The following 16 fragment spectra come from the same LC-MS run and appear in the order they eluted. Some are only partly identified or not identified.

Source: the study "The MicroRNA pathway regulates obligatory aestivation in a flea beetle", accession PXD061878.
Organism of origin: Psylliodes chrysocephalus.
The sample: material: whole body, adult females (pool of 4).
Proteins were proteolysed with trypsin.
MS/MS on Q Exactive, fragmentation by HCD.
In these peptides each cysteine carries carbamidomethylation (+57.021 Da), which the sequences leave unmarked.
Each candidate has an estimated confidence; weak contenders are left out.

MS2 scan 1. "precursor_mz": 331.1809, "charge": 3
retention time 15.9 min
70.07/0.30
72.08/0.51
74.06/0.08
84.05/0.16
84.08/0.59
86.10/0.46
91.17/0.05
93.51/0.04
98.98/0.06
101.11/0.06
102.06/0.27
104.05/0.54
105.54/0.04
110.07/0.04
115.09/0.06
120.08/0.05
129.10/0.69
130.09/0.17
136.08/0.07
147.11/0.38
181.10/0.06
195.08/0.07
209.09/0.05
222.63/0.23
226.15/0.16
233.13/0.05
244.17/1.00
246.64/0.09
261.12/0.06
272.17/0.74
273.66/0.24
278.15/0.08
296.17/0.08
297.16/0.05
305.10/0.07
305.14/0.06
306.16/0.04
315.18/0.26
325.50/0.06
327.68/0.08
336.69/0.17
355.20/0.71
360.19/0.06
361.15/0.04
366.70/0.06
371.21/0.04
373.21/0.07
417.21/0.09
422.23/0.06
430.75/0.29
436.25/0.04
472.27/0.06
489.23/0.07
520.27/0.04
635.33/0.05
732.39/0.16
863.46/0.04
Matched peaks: y1+ (147.11), y1++ (74.06), y2+ (244.17), y3+ (373.21), y4+ (472.27), y6+ (732.39), y6++ (366.70), y7++ (430.75), y1-H2O+ (129.10), y1-NH3+ (130.09), y2-H2O+ (226.15), y3-H2O+ (355.20), y7-NH3++ (422.23), precursor-NH3+++ (325.50), internal-PY-CO (233.13), internal-PY (261.12), internal-PYV (360.19), internal-PYVE (489.23), imm. P (70.07), imm. V (72.08), imm. E-H2O (84.05), imm. K-NH3 (84.08), imm. K (101.11), imm. E (102.06), imm. M (104.05), imm. Y (136.08)
Match: MKPYVEPK
ID confidence: 95%
Close rivals: none
Calculated mass: 990.5208 Da; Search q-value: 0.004; Protein: Spectrin alpha chain (PSYICH_LOCUS6512, A0A9P0G8J2); Organism: Psylliodes chrysocephalus

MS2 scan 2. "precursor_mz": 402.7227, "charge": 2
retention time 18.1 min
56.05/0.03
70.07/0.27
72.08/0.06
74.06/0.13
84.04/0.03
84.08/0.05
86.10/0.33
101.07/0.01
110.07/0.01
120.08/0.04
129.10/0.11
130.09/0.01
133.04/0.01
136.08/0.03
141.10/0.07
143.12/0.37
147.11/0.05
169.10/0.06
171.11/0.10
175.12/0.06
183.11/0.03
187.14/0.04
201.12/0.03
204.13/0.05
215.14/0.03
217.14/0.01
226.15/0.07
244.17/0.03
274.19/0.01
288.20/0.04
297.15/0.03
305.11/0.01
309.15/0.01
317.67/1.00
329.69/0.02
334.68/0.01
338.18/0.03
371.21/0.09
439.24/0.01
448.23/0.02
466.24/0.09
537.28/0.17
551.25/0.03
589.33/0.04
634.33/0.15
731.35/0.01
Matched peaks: y1+ (175.12), y2+ (338.18), y3+ (466.24), y4+ (537.28), y5+ (634.33), y5++ (317.67), b2+ (171.11), y3-H2O+ (448.23), y5-NH3++ (309.15), a2+ (143.12), internal-PA-CO (141.10), internal-PA (169.10), internal-PAQ (297.15), imm. P (70.07), imm. Q-NH3 (84.04), imm. L/I (86.10), imm. Q (101.07), imm. Y (136.08)
Match: GLPAQYR
ID confidence: 90%
Close rivals: none
Calculated mass: 803.4290 Da; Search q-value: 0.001; Protein: Pulmonary surfactant-associated protein B (PSYICH_LOCUS5570, A0A9P0CT77); Organism: Psylliodes chrysocephalus

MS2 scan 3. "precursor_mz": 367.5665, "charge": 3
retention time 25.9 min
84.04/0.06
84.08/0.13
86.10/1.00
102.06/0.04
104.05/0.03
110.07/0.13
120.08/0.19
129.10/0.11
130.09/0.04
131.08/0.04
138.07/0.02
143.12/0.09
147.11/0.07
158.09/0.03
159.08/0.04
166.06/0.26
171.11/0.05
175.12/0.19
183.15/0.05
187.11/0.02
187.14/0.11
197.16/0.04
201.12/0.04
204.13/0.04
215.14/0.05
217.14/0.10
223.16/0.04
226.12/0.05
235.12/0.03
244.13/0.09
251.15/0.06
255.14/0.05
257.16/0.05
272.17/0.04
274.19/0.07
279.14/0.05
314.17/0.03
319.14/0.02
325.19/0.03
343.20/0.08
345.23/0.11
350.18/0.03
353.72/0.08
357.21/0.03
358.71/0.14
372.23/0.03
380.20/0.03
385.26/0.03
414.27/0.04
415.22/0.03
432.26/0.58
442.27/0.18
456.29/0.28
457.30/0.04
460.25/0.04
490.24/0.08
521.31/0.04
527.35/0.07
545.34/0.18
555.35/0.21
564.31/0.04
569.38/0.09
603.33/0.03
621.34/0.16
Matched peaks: no assignments
Match: no reliable match

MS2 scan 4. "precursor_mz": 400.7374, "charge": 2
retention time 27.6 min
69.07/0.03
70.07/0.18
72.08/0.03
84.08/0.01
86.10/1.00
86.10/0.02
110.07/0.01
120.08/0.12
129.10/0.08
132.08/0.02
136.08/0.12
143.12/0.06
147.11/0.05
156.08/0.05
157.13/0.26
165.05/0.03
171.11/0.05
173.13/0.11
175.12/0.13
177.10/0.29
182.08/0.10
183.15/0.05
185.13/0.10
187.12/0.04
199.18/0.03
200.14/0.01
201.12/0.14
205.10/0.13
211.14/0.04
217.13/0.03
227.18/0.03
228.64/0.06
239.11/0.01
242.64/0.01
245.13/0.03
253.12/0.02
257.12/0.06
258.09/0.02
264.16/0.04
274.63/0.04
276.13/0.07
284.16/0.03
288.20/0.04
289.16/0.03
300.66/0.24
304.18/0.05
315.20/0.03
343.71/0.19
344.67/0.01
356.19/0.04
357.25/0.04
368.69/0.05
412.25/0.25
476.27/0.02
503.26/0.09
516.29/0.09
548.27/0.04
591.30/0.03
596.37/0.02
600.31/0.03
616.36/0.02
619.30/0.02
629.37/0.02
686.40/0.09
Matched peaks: y1+ (147.11), y3+ (315.20), y4+ (412.25), y6+ (596.37), b2+ (205.10), b3+ (276.13), y1-H2O+ (129.10), y2-H2O+ (200.14), y2-NH3+ (201.12), a2+ (177.10), internal-AI-CO (157.13), internal-IP-CO (183.15), internal-AI (185.13), internal-IP (211.14), imm. P (70.07), imm. K-NH3 (84.08), imm. L/I (86.10), imm. F (120.08)
Match: GFAIPPAK
ID confidence: 55%
Close rivals: something unlisted - 45%

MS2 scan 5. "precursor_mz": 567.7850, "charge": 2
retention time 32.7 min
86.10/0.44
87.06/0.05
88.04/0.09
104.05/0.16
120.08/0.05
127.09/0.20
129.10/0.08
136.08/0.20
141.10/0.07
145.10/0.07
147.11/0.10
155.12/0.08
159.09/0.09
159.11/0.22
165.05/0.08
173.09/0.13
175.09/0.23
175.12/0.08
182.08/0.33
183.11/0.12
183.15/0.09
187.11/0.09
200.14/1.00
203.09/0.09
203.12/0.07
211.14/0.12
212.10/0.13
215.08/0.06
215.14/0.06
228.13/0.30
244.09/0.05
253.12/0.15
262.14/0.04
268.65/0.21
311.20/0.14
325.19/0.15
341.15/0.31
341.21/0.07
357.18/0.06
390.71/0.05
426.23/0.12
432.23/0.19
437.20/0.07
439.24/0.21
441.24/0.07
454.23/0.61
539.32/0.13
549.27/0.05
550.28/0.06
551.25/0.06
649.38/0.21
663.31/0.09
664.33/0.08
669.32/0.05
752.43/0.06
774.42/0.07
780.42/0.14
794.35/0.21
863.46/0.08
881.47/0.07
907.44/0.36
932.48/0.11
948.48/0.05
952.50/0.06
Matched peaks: y1+ (147.11), y2+ (262.14), y7+ (774.42), y9+ (932.48), b2+ (203.09), y1-H2O+ (129.10), a2+ (175.09), imm. D (88.04), imm. M (104.05), imm. W (159.09)
Match: AMSAGWVAVDK
ID confidence: 50%
Close rivals: NILMNCELK - 25%; something unlisted - 25%

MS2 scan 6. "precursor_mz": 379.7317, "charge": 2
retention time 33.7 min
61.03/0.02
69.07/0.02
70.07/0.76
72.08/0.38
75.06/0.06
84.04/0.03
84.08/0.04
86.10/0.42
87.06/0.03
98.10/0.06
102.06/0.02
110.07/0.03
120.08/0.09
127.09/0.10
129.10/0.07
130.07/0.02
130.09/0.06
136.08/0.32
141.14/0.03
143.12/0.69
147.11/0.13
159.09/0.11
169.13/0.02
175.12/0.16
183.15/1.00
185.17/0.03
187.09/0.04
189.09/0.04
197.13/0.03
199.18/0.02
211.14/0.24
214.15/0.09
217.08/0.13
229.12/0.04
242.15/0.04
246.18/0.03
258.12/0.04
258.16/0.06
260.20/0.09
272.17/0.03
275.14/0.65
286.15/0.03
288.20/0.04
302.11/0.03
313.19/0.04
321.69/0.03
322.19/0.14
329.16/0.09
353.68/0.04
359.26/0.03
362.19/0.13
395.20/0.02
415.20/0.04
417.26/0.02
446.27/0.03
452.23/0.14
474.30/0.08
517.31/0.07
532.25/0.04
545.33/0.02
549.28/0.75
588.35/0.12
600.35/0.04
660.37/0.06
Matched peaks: no assignments
Match: none found

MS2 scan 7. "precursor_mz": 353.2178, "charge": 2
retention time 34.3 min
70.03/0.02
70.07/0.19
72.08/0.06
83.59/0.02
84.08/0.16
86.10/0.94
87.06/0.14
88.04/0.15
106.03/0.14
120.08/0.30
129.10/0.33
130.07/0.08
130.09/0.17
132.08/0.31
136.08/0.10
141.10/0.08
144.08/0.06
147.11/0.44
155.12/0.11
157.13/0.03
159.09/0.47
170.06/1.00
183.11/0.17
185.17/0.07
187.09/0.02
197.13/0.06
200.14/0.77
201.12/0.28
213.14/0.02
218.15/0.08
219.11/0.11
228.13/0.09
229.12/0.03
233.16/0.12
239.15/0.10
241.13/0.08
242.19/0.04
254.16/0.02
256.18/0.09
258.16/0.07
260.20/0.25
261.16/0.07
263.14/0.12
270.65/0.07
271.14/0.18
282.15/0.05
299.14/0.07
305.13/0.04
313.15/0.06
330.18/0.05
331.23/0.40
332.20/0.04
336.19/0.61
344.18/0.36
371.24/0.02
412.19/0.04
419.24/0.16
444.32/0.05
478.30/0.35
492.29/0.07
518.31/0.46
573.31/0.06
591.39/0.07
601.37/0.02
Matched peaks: no assignments
Match: no confident match

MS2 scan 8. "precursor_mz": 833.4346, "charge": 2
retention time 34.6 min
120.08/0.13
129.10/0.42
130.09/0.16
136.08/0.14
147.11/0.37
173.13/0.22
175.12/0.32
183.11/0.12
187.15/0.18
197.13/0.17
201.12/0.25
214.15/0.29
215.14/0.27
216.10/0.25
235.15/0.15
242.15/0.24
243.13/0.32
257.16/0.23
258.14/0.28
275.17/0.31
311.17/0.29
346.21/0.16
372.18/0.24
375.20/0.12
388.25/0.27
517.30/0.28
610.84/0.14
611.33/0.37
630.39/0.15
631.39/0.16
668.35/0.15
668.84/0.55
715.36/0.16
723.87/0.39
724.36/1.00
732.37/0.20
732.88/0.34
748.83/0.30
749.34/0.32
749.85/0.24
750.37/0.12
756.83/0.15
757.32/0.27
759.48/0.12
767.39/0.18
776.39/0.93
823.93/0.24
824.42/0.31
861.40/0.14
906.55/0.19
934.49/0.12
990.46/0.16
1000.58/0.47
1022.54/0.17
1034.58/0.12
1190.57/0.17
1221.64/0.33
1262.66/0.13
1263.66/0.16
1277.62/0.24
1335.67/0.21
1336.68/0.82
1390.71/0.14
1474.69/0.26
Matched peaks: no assignments
Match: unassigned

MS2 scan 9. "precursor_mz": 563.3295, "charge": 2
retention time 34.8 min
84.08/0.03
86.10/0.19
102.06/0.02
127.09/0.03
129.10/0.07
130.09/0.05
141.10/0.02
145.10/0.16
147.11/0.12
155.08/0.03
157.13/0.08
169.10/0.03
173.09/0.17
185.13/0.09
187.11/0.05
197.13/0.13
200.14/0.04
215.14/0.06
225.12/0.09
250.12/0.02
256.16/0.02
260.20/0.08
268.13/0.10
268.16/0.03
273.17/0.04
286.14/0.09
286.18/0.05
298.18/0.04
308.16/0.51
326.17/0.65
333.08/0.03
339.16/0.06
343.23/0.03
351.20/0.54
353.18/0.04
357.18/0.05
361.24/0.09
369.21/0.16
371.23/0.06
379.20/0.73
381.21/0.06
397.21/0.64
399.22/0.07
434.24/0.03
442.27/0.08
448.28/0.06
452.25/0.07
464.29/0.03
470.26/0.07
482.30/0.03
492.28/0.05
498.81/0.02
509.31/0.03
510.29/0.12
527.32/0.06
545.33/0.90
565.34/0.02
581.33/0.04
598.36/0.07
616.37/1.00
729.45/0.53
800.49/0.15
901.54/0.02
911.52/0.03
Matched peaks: y1+ (147.11), y2+ (260.20), y5+ (616.37), y6+ (729.45), b4+ (397.21), b5+ (510.29), y1-H2O+ (129.10), y1-NH3+ (130.09), y5-H2O+ (598.36), b4-H2O+ (379.20), b5-H2O+ (492.28), a4+ (369.21), a5+ (482.30), internal-INE-H2O (339.16), internal-INE (357.18), internal-INEI (470.26), imm. K-NH3 (84.08), imm. L/I (86.10), imm. E (102.06)
Match: TPTPINEILK
ID confidence: 40%
Close rivals: something unlisted - 60%

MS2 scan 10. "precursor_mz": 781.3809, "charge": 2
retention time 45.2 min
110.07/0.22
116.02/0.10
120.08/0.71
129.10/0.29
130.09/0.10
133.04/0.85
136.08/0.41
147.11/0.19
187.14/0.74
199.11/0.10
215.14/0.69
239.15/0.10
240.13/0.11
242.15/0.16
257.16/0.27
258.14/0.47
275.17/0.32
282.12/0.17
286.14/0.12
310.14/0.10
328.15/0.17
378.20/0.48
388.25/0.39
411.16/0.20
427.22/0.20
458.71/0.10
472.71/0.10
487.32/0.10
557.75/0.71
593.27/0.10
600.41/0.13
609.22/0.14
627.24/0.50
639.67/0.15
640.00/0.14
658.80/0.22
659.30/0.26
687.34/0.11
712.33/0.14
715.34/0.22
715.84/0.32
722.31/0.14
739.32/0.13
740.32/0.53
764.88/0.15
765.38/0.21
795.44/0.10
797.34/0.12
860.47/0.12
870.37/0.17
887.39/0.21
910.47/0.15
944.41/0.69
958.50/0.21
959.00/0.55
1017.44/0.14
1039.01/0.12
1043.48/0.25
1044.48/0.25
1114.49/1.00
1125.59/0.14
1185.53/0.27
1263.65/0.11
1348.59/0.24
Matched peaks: no assignments
Match: no reliable match

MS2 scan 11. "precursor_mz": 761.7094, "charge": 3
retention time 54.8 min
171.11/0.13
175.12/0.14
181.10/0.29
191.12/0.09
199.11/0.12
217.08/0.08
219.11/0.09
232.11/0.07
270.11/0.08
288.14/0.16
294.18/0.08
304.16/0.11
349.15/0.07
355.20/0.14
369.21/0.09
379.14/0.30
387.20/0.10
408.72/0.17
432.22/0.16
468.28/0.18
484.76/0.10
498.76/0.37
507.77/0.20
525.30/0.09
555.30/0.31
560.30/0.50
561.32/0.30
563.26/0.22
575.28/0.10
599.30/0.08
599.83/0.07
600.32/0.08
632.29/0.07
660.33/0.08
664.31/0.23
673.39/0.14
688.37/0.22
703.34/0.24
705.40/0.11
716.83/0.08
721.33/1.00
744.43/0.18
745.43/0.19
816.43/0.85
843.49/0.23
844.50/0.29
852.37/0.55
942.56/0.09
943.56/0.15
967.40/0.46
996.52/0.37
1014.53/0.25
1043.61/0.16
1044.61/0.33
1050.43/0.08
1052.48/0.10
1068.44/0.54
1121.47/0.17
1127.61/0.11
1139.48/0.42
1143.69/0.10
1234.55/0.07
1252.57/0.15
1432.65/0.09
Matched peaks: no assignments
Match: unknown
Several fragments fit a peptide of similar m/z: AFCVTVVALPTQSK, 2+, precursor 760.91. Ions: b2+ (219.11), b3+ (379.14), y5+ (560.30), y6+ (673.39), y7+ (744.43), y8+ (843.49), y9+ (942.56), y10+ (1043.61)

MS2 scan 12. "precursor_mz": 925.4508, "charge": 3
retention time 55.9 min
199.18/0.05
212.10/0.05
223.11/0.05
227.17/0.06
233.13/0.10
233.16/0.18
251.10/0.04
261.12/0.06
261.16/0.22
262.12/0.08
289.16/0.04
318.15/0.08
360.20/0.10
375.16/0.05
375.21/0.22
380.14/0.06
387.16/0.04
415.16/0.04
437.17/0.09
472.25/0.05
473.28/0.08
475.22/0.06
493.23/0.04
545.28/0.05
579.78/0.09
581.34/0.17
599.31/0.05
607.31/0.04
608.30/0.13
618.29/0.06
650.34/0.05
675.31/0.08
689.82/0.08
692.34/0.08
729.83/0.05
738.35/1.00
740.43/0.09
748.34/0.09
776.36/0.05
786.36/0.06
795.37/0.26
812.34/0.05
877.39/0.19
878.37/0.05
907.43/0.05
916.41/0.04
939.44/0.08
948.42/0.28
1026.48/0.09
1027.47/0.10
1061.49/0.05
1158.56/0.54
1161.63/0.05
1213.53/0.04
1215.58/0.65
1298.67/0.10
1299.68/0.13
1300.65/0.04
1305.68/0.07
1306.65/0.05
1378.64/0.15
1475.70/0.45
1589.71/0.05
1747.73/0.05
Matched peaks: no assignments
Match: not identified
Several fragments fit a peptide of similar m/z: LFNPYGPIAECDIANR, 2+, precursor 925.45. Ions: b2+ (261.16), y3+ (360.20), y4+ (473.28), b6+ (692.34), y6+ (748.34), y7+ (877.39), y8+ (948.42), y10+ (1158.56), y11+ (1215.58), y12+ (1378.64), y13+ (1475.70)

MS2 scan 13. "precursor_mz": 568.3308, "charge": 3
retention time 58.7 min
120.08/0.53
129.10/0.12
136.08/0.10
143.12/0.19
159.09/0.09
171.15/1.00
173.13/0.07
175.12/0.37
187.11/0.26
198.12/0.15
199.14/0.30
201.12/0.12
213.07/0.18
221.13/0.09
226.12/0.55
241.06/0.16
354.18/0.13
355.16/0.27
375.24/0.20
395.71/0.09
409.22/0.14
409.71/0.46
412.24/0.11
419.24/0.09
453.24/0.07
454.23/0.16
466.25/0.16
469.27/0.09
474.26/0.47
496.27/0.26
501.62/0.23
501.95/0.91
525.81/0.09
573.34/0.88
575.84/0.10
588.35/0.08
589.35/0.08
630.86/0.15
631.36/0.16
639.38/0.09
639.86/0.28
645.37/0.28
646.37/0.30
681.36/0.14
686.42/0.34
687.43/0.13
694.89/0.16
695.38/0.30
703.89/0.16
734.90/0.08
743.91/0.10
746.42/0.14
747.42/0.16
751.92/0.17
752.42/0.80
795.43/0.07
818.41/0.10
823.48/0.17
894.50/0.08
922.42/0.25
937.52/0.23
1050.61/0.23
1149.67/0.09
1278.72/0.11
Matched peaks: no assignments
Match: unassigned

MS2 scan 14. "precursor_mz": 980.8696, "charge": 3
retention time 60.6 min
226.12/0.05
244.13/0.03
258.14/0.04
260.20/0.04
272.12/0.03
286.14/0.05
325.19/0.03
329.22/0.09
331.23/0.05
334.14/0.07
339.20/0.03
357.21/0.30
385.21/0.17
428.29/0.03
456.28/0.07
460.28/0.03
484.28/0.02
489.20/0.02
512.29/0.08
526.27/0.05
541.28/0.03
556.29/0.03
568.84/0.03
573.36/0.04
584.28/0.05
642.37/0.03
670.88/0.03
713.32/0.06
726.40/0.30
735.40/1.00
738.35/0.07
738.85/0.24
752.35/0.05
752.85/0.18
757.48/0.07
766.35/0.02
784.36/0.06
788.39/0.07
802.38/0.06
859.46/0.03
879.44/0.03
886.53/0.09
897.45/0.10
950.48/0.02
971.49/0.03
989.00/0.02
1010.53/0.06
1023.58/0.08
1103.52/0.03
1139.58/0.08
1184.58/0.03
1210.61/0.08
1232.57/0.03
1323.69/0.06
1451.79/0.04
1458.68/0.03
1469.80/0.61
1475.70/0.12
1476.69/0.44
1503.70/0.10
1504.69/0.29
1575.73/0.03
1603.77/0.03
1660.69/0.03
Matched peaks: no assignments
Match: no peptide assigned

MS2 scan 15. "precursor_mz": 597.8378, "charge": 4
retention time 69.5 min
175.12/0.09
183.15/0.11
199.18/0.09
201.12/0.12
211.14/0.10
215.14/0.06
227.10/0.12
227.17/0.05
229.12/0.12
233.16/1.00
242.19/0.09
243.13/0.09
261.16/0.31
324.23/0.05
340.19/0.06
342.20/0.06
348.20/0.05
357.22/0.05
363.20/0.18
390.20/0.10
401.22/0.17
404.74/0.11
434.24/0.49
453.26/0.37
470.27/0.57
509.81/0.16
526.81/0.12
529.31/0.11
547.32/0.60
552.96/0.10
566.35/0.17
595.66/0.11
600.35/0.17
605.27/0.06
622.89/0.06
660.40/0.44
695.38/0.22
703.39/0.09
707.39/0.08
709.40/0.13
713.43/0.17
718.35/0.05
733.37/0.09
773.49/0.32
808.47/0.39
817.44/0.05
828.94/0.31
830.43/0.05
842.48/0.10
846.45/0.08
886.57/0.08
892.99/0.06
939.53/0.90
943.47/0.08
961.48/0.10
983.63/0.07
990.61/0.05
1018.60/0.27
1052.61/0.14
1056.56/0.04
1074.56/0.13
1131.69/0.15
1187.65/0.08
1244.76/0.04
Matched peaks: no assignments
Match: no confident match
Several fragments fit a peptide of similar m/z: VNRPIDLPILLIASTR, 3+, precursor 597.70. Ions: y1+ (175.12), y3+ (363.20), y4+ (434.24), y5+ (547.32), y6+ (660.40), b6+ (695.38), y7+ (773.49), b7+ (808.47), y8+ (886.57), y9+ (983.63), b9+ (1018.60), b10+ (1131.69)

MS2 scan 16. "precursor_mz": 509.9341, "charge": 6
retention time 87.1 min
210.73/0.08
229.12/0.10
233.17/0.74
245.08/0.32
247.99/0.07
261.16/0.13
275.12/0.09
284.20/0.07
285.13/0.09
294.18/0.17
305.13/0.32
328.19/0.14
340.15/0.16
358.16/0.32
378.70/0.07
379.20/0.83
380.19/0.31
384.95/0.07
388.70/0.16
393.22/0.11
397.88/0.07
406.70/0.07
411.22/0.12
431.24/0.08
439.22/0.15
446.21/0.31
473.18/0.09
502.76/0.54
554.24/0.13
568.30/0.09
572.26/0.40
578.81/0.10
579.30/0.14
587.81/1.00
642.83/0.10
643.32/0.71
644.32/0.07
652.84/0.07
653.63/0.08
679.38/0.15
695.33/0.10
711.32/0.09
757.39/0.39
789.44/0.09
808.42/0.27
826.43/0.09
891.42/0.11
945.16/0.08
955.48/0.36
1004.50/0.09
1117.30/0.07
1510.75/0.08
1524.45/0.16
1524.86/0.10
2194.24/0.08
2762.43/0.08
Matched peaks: y2+ (294.18), y3+ (431.24), y4+ (568.30), y6++ (388.70), y7+ (891.42), y7++ (446.21), y8+ (1004.50), y8++ (502.76), y10++ (587.81), b2+ (245.08), b3+ (358.16), b5+ (572.26), y6-NH3++ (380.19), y10-H2O++ (578.81), y10-NH3++ (579.30), y11-H2O++ (642.83), y11-NH3++ (643.32), b3-H2O+ (340.15), b4-H2O+ (439.22), b5-H2O+ (554.24), internal-DL (229.12), internal-IF-CO (233.17), internal-IF (261.16), internal-HH (275.12), internal-GLI (284.20), internal-HF (285.13), internal-DLV (328.19)
Match: EDLVDIFIVHTVEEIQGLIDAHHHFK
ID confidence: 90%
Close rivals: none
Calculated mass: 3053.5611 Da; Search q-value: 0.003; Protein: Alpha-actinin, sarcomeric (PSYICH_LOCUS5733, A0A9P0CRR4); Organism: Psylliodes chrysocephalus